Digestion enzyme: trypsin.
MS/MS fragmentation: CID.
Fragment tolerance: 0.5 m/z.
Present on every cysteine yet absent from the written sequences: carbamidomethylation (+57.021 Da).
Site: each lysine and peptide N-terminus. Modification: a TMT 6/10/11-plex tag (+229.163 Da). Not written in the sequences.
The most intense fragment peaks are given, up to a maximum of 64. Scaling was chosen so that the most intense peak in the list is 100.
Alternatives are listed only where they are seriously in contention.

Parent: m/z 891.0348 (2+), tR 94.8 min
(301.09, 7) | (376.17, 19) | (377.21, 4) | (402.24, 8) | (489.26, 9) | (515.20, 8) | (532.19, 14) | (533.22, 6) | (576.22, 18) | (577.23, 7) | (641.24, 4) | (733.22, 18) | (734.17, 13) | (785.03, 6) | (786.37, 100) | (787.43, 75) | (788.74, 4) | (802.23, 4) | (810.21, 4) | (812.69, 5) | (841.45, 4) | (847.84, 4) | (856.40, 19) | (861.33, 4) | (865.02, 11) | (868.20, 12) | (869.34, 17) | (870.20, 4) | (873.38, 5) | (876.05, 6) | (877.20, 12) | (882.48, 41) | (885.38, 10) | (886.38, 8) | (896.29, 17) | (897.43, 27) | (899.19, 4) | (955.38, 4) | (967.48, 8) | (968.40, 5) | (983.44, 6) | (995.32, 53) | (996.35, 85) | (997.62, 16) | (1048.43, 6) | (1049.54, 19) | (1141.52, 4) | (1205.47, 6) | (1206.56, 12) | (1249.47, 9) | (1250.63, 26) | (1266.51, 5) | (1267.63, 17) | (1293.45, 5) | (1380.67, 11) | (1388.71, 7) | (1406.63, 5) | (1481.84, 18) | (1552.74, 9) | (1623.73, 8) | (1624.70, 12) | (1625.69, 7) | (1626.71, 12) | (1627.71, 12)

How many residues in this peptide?
Residues: 11.

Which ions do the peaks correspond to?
{"376.17": "y1 +K", "489.26": "y2 +L", "576.22": "y3 +S", "786.37": "y5 +PL", "885.38": "y6 +V", "1048.43": "y7 +Y", "1266.51": "y8 +W(diox)", "301.09": "b1 +A", "402.24": "b2 +T", "515.20": "b3 +L", "733.22": "b4 +W(diox)", "896.29": "b5 +Y", "995.32": "b6 +V", "1205.47": "b8 +PL", "1249.47": "y8-NH3", "967.48": "a6", "377.21": "y1 isotope", "577.23": "y3 isotope"}

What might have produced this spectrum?
1. ATLW(diox)YVPLSLK, probability 0.90

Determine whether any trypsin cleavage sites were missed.
Zero.

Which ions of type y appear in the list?
y1, y2, y3, y5, y6, y7 and y8.

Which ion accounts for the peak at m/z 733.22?
Peak at m/z 733.22, assigned b4: the first 4 residues (ATLW), charge 1+.